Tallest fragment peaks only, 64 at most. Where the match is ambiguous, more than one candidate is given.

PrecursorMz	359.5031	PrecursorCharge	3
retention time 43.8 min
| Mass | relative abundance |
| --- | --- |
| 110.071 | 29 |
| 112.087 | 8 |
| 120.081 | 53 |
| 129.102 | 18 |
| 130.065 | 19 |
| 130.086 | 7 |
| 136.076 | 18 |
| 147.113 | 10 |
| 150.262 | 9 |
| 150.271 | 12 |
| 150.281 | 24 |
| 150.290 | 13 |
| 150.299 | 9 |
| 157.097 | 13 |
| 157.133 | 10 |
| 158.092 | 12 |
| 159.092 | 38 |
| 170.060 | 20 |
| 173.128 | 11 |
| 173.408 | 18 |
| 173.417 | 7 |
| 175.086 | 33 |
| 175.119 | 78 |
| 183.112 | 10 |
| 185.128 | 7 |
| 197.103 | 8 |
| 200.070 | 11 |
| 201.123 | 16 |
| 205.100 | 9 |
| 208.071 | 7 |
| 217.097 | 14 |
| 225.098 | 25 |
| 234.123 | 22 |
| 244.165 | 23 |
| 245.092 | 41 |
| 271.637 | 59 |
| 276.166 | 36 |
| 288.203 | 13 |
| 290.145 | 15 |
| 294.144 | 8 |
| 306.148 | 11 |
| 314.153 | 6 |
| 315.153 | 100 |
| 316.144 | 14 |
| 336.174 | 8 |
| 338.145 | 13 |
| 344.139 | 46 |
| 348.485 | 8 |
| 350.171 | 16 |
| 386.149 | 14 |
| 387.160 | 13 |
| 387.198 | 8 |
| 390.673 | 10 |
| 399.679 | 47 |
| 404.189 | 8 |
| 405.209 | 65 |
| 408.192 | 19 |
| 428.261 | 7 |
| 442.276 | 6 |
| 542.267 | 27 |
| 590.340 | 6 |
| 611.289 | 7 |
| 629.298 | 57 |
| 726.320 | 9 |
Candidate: NFWSHETR (prob. 99%)
PTMs: none
Elemental formula: C48H65N15O14
Precursor mass error: +3.6 ppm
Bond coverage: 6 of 7
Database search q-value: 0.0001
From protein: DNA-dependent protein kinase catalytic subunit (PRKDC, P78527)
Protein positions: 2523-2530
Protein's organism: Homo sapiens
Residues whose order the peaks leave open: N1-F2
Assigned peaks:
y1	175.119
y2	276.166
y3	405.209
y4	542.267
y4^2+	271.637
y5	629.298
y5^2+	315.153
y6^2+	408.192
y1-NH3	158.092
y3-H2O	387.198
y5-H2O	611.289
y5-H2O^2+	306.148
y6-NH3^2+	399.679
b2-NH3	245.092
a2	234.123
internal-SH-CO	197.103
internal-SH	225.098
imm H	110.071
imm R-NH3	112.087
imm F	120.081
imm W	159.092

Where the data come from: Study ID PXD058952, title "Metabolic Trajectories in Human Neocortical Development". Derived from Homo sapiens. Cleaved with trypsin. Spectra were recorded on Orbitrap Fusion using HCD fragmentation.